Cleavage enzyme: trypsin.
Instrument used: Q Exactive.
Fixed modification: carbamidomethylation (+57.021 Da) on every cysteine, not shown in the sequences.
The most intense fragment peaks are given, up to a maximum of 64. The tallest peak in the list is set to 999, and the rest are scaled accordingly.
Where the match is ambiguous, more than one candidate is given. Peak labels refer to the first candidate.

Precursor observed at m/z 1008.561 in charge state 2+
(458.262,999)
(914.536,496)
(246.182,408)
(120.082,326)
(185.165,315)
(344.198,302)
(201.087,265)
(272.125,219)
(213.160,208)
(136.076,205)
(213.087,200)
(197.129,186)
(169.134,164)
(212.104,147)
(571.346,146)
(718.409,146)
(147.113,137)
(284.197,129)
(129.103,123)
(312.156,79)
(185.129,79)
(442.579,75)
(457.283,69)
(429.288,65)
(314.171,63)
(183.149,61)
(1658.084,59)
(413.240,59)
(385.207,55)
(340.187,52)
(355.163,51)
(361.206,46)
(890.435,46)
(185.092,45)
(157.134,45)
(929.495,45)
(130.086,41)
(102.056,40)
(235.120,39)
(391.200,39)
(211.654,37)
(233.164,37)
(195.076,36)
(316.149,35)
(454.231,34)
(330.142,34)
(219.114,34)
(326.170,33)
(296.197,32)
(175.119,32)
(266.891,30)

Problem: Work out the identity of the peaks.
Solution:
102.056  imm. E
120.082  imm. F
129.103  y1-H2O
130.086  y1-NH3
147.113  y1
157.134  int IA-CO
169.134  int VP-CO
185.092  int PD-CO
185.129  int IA
185.165  a2
197.129  int VP
201.087  int AE
213.087  int PD
213.160  b2
219.114  int AF
246.182  y2
272.125  int AEA
284.197  b3
296.197  int VPV
312.156  int PDV
314.171  int IAE
316.149  int SDL
326.170  int LPD
344.198  int PVF
361.206  y3
385.207  int IAEA
413.240  b4
457.283  int PVFL
458.262  y4
571.346  y5
718.409  y6
914.536  y8

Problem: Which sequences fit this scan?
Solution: VIAEAFSDLGVPVFLPDVK
Posterior probability: 85%
Competing matches: VLAEAFSDLGVPVFLPDVK (10%)

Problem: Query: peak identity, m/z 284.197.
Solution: The ion at m/z 284.197 is b3, corresponding to the first 3 residues (VIA), charge 1+.

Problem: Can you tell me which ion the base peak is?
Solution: Assignment for m/z 458.262: y4, i.e. the last 4 residues (PDVK), charge 1+.

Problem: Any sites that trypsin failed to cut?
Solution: Missed cleavages: none.

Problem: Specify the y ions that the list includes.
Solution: y1, y2, y3, y4, y5, y6 and y8.